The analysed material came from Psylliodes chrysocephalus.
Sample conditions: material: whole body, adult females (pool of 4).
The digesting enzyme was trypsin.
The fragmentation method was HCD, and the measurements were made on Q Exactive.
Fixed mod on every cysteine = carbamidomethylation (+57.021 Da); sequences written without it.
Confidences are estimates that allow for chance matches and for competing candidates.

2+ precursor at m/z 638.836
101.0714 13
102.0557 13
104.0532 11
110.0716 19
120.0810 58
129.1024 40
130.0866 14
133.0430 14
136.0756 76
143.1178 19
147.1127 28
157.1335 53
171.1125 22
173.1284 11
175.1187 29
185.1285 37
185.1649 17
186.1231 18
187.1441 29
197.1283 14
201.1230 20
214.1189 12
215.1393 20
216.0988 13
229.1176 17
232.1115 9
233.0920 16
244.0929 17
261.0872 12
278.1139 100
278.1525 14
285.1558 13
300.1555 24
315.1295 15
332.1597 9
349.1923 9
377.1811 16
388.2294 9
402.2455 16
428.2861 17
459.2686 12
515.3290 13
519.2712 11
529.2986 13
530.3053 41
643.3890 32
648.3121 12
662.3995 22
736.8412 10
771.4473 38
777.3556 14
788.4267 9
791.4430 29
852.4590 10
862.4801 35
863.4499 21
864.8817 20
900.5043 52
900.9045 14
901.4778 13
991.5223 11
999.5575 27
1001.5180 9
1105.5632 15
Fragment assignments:
y1 175.1187
y4 459.2686
y5 530.3053
y6 643.3890
y7 771.4473
y9 999.5575
b2 278.1139
b3 377.1811
b2-NH3 261.0872
internal NAV 285.1558
imm(Q) 101.0714
imm(E) 102.0557
imm(Y) 136.0756
Proposed peptide: YNVEQIANAVR
Assignment confidence: very strong
Molecular formula: C55H89N17O18; Intensity explained: 30%; Bonds covered: 7 of 10; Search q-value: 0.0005; From protein: Uncharacterized protein (PSYICH_LOCUS1554, A0A9P0G531); Protein's organism: Psylliodes chrysocephalus; Order taken from the database: Y1-N2, N8-V10